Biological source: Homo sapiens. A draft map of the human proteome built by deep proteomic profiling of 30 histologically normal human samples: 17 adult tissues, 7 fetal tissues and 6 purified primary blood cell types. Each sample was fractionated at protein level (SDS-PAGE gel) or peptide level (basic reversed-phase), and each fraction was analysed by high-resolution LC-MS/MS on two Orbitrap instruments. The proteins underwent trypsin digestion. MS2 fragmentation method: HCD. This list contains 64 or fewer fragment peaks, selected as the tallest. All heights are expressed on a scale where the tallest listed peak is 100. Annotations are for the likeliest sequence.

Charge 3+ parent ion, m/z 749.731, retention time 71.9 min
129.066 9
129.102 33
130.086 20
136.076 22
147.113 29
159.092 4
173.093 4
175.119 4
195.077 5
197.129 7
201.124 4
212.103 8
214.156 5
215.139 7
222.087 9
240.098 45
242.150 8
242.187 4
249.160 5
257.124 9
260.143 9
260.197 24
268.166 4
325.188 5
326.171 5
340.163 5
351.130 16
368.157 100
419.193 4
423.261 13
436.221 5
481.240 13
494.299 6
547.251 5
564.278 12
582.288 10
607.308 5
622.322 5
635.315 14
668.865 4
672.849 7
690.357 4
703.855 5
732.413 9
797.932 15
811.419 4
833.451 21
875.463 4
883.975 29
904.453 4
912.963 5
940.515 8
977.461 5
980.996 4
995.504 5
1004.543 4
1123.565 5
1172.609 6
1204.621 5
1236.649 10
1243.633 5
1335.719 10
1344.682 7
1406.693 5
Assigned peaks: 147.113 -> y1, 260.197 -> y2, 423.261 -> y3, 494.299 -> y4, 995.504 -> y8, 1123.565 -> y9, 1236.649 -> y10, 1335.719 -> y11, 732.413 -> y12++, 797.932 -> y13++, 833.451 -> y14++, 883.975 -> y15++, 940.515 -> y16++, 1004.543 -> y17++, 240.098 -> b2, 368.157 -> b3, 481.240 -> b4, 582.288 -> b5, 912.963 -> b16++, 129.102 -> y1-H2O, 130.086 -> y1-NH3, 242.187 -> y2-H2O, 875.463 -> y15-NH3++, 222.087 -> b2-H2O, 351.130 -> b3-NH3, 564.278 -> b5-H2O, 635.315 -> b6-H2O, 904.453 -> b16-NH3++, 212.103 -> a2, 340.163 -> a3, 173.093 -> int TA, 197.129 -> int LT-H2O, 214.156 -> int QL-CO, 215.139 -> int LT, 242.150 -> int QL, 257.124 -> int QQ, 260.143 -> int MK, 136.076 -> immonium Y
Sequences that fit: {"(pyro)-QQQLTAMKVLQRNC(cam)AAYLK": "tentative, 50%", "(pyro)-QQQLTAMKVIQRNC(cam)AAYLK": "tentative, 50%"}
The sequence fits with Ile and with Leu.